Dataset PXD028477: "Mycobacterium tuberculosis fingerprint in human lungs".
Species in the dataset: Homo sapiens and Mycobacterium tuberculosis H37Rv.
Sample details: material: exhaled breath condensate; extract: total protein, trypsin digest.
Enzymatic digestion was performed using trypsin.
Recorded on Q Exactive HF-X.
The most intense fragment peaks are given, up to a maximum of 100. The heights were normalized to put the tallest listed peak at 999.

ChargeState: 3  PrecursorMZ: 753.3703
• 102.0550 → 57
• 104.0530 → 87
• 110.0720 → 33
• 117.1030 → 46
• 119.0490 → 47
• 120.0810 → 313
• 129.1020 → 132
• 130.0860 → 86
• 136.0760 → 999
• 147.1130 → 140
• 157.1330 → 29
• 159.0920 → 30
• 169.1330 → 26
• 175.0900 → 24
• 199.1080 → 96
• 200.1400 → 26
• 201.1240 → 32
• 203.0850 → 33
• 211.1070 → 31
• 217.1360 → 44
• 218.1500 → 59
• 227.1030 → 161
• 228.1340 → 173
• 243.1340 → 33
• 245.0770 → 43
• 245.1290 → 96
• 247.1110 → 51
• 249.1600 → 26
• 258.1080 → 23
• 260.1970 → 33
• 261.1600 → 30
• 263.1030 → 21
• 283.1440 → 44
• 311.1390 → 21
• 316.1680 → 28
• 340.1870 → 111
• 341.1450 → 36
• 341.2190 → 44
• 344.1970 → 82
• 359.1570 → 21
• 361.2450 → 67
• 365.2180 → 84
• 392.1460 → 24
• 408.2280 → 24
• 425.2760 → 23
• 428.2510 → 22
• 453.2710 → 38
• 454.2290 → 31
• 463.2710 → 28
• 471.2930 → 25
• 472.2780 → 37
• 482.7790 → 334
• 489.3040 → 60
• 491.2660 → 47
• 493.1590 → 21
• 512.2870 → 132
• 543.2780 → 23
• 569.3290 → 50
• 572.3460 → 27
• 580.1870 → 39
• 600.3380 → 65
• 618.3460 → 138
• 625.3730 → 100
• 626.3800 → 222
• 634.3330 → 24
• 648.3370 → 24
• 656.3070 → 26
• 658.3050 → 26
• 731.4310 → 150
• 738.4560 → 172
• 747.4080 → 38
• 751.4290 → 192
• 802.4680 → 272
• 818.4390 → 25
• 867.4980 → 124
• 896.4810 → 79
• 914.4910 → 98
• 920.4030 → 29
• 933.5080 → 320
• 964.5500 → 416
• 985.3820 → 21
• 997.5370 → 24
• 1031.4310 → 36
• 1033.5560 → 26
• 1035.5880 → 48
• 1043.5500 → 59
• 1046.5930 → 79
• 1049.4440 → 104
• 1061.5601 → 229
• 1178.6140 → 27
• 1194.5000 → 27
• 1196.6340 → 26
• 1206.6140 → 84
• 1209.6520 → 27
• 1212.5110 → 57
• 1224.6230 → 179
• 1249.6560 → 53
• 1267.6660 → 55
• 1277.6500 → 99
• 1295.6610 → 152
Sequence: VQLSN[Deamidated]DFDEYIMAIEQTIK
Estimated probability: 98%
Modified residues: deamidation on N5
Molecular formula: C100H156N22O35S
Monoisotopic mass: 2257.0824 Da
Error: +2.9 ppm
Backbone bonds with an ion: 16 of 18
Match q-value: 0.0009
From protein: Complement C3 (C3, P01024)
Precursor neutral mass: 2257.089 Da
Order taken from the database: V1-Q2, F7-D8
Explained peaks: 147.1130 -> y1; 260.1970 -> y2; 361.2450 -> y3; 489.3040 -> y4; 618.3460 -> y5; 731.4310 -> y6; 802.4680 -> y7; 933.5080 -> y8; 1046.5930 -> y9; 1209.6520 -> y10; 228.1340 -> b2; 341.2190 -> b3; 428.2510 -> b4; 543.2780 -> b5; 658.3050 -> b6; 920.4030 -> b8; 1049.4440 -> b9; 1212.5110 -> b10; 129.1020 -> y1-18; 130.0860 -> y1-17; 471.2930 -> y4-18; 472.2780 -> y4-17; 600.3380 -> y5-18; 211.1070 -> b2-17; 1031.4310 -> b9-18; 1194.5000 -> b10-18; 200.1400 -> a2; 175.0900 -> int(MA-28); 201.1240 -> int(LS); 203.0850 -> int(MA); 243.1340 -> int(IE); 245.0770 -> int(DE); 258.1080 -> int(EQ); 263.1030 -> int(DF); 316.1680 -> int(IMA); 341.1450 -> int(EQT-18); 359.1570 -> int(EQT); 392.1460 -> int(FDE); 493.1590 -> int(N[Deamidated]DFD); 102.0550 -> immonium E; 104.0530 -> immonium M; 120.0810 -> immonium F; 136.0760 -> immonium Y